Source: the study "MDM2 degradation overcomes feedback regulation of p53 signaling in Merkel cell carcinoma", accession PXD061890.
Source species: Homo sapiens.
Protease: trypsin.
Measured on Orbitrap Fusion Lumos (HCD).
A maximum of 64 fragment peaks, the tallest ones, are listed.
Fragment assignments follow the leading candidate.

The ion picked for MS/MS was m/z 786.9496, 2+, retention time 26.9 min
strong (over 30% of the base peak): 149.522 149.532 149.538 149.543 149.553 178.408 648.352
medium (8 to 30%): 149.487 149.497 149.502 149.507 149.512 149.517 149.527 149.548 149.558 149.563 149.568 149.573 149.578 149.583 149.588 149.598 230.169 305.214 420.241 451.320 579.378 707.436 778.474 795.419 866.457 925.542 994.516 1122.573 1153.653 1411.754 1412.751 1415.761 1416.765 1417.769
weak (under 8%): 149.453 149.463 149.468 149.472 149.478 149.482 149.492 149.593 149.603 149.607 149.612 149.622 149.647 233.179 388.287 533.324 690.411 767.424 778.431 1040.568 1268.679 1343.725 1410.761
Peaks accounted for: 451.320 y1, 579.378 y2, 707.436 y3, 778.474 y4, 925.542 y5, 1040.568 y6, 1153.653 y7, 420.241 b1, 533.324 b2, 648.352 b3, 795.419 b4, 866.457 b5, 994.516 b6, 1122.573 b7, 690.411 y3-NH3, 767.424 a4, 778.431 p-NH3++, 305.214 intact tag
Candidates, best first:
* (+304.21)-DLDFAQQK(+304.21), probability 99%
Modified residues: a TMTpro tag on the N-terminus and a TMTpro tag on K8
Elemental formula: C58[13C]14H115N13[15N]4O21
Monoisotopic mass: 1571.8805 Da
Mass error: +2.7 ppm
Protein's organism: Homo sapiens
Order not shown by the fragments: none